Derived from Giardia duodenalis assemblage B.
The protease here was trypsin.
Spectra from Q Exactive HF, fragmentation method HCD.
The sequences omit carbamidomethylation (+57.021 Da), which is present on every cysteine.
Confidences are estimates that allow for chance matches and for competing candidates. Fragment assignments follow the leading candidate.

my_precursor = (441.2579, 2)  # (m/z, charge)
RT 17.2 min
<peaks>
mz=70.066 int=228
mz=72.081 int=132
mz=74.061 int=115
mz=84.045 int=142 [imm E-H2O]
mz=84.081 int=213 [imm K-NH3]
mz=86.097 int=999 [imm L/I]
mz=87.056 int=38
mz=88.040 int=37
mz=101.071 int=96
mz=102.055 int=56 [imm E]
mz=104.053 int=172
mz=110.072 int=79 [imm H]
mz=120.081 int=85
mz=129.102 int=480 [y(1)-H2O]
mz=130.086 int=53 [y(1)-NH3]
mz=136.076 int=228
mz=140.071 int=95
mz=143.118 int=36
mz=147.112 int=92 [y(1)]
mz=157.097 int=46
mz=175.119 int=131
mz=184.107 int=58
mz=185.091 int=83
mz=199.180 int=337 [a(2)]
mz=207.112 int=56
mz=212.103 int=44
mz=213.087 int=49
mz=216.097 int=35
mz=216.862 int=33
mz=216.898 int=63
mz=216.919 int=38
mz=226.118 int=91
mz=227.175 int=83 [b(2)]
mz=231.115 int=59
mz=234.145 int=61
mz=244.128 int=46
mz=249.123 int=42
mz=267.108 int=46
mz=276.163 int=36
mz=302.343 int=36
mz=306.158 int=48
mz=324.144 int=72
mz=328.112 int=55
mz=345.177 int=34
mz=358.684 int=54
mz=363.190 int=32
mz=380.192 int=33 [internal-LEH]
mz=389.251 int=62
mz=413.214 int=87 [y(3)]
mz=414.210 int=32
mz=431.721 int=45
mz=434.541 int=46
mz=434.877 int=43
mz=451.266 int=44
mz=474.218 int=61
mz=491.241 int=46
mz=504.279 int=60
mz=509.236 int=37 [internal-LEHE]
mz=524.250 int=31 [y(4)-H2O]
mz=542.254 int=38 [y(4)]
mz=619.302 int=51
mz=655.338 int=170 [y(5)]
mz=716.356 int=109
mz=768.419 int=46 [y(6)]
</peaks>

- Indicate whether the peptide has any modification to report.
  No reportable modification.

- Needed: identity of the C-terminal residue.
  The residue is lysine (K).

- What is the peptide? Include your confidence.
  LLLEHEK (high, 95%)

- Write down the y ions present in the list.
  y1, y3, y4, y5 and y6.

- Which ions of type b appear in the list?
  b2.